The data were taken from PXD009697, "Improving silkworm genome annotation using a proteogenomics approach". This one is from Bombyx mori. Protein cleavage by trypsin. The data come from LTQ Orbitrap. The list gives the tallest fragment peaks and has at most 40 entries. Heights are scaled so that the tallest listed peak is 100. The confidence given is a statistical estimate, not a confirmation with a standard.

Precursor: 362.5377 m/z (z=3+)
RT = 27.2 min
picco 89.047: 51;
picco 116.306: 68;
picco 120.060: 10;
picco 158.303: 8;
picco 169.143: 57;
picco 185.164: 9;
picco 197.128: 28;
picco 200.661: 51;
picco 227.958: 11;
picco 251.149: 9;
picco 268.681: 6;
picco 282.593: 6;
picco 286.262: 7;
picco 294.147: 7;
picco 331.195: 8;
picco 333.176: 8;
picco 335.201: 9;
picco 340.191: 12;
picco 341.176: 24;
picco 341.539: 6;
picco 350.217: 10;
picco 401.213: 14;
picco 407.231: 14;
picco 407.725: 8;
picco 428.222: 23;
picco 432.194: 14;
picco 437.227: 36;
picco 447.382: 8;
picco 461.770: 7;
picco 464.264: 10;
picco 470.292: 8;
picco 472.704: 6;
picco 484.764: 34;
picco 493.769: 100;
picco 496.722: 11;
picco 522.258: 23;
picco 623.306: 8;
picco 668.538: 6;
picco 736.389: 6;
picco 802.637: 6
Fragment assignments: y2 +M[+15.9949]K (294.147) | y3 +L (407.231) | y4 +N[+0.9840] (522.258) | y5 +T (623.306) | y6 +L (736.389) | y7(2+) +H (437.227) | y8(2+) +I (493.769) | b3 +VIH (350.217) | b6(2+) +LTN[+0.9840] (340.191) | y7-18(2+) (428.222) | y8-64(2+) (461.770) | y8-18(2+) (484.764) | a2 (185.164)
Peptide call: VIHLTN[+0.9840]LM[+15.9949]K, 99%
Calculated mass: 1084.5951 Da
Matched intensity: 39%
Measured neutral mass: 1084.591 Da